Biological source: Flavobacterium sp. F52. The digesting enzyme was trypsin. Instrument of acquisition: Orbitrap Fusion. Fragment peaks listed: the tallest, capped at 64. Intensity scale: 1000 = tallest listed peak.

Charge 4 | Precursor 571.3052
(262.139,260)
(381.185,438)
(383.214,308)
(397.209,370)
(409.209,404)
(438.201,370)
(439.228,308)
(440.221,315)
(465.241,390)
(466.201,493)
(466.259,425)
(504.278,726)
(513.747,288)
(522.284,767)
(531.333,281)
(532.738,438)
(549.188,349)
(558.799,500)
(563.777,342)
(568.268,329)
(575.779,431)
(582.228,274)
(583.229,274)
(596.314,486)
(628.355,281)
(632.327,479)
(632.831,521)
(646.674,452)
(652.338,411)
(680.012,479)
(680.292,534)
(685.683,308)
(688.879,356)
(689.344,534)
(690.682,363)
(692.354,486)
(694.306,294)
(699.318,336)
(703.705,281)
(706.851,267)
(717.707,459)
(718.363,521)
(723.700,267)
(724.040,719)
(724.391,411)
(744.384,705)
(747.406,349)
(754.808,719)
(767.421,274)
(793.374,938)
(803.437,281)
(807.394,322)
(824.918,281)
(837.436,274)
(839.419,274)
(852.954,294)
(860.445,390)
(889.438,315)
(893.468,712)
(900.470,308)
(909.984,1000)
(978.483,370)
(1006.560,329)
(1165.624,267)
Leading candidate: IVDHVNDLLEQIQKDLFDK
Match confidence: firm
Alternatives: nothing close
Monoisotopic mass: 2281.1954 Da
Intensity explained: 34%
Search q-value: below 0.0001
Ions assigned: y2 = 262.139, y6^2 = 383.214, y3 = 409.209, b4 = 465.241, int DHVN = 466.201, y4-H2O = 504.278, y4 = 522.284, y9-H2O^2 = 558.799, y10^2 = 632.327, y10^2 13C = 632.831, y16^3 = 652.338, y11^2 = 688.879, y17^3 = 690.682, y18^3 = 723.700, y6-H2O = 747.406, b7 = 793.374, b8-NH3 = 889.438, y7 = 893.468, y15-H2O^2 = 900.470, y8 = 1006.560